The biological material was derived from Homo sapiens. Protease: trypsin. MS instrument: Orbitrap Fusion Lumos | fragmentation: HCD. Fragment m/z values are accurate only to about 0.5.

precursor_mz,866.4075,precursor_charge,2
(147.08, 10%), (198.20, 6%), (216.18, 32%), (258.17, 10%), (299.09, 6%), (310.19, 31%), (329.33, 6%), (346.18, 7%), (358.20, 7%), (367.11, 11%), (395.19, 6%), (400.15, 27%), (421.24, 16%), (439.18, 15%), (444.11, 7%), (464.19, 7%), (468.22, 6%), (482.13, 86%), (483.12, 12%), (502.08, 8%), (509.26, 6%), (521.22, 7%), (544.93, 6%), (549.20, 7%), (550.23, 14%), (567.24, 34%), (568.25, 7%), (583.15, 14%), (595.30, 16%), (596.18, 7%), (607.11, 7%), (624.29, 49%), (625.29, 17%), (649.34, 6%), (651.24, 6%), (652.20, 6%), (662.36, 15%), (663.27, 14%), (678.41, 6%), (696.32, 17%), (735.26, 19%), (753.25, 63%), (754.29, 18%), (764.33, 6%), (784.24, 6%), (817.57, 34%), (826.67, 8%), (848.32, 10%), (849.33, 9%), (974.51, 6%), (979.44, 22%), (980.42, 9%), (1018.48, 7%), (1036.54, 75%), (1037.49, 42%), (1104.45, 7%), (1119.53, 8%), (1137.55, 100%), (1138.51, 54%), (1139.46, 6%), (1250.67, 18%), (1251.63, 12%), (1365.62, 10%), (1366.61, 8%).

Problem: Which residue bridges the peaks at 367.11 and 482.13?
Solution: The distance between the peaks is 115.02, which fits the residue mass of aspartate (D), 115.03.

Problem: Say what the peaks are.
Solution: 147.08 = y1+ +K; 310.19 = y2+ +Y; 439.18 = y3+ +E; 567.24 = y4+ +Q; 624.29 = y5+ +G; 1036.54 = y9+; 1137.55 = y10+ +T; 1250.67 = y11+ +I; 1365.62 = y12+ +D; 216.18 = b2+ +SK; 367.11 = b3+ +C[Trioxidation]; 482.13 = b4+ +D; 595.30 = b5+ +I; 696.32 = b6+ +T; 421.24 = y3-H2O+; 549.20 = y4-H2O+; 550.23 = y4-NH3+; 1018.48 = y9-H2O+; 1119.53 = y10-H2O+; 198.20 = b2-H2O+; 464.19 = b4-H2O+; 848.32 = b8-H2O+; 735.26 = b7-H2O+ or y6-H2O+; 753.25 = b7+ or y6+; 979.44 = y8+ or b9+; 483.12 = b4+ isotope; 568.25 = y4+ isotope; 596.18 = b5+ isotope; 625.29 = y5+ isotope; 1037.49 = y9+ isotope; 1138.51 = y10+ isotope; 1251.63 = y11+ isotope; 1366.61 = y12+ isotope

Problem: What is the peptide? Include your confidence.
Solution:
* SKC[Trioxidation]DITGLLEGQEYK (prob. 90%)

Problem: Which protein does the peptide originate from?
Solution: Titin (TTN, Q8WZ42), residues 16179 to 16193.